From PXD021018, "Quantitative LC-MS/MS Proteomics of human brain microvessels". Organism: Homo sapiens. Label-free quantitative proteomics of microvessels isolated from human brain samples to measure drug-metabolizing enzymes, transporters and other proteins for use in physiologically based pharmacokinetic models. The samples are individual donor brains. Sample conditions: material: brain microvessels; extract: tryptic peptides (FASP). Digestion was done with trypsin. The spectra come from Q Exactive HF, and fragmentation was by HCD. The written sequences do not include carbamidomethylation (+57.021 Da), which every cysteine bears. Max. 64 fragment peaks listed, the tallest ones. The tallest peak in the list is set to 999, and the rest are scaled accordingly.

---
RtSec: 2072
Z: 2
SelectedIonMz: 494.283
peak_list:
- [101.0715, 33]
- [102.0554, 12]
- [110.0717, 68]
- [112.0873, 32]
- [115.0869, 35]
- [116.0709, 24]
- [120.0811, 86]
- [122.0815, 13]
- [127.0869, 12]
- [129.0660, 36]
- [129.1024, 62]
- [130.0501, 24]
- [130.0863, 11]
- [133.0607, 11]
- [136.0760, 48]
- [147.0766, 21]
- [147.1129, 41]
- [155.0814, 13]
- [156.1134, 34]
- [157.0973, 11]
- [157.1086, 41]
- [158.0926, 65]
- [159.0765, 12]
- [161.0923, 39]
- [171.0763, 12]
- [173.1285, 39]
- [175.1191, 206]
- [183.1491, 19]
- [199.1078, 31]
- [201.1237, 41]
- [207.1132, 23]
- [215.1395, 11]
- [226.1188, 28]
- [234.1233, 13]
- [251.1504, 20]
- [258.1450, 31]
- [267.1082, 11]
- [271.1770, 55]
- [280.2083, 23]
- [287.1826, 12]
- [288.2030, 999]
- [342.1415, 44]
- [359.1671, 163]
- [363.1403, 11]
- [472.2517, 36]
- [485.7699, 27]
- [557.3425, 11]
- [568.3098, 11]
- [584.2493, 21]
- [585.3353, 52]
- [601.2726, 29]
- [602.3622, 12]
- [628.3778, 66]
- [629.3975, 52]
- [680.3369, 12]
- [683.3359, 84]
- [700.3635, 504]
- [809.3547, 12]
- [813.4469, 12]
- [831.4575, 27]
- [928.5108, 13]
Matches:
1. RSDILDLR, 99%
Mods: none | Protein's organism: Homo sapiens | Residues whose order the peaks leave open: S2-D3
Explained peaks: 112.09 is imm R-NH3 | 157.11 is y1-H2O | 158.09 is y1-NH3 | 175.12 is y1 | 271.18 is y2-NH3 | 288.20 is y2 | 342.14 is b3-NH3 | 359.17 is b3 | 472.25 is b4 | 485.77 is precursor-NH3++ | 557.34 is a5 | 568.31 is b5-NH3 | 585.34 is b5 | 629.40 is y5 | 683.34 is b6-NH3 | 700.36 is b6 | 813.45 is b7 | 831.46 is y7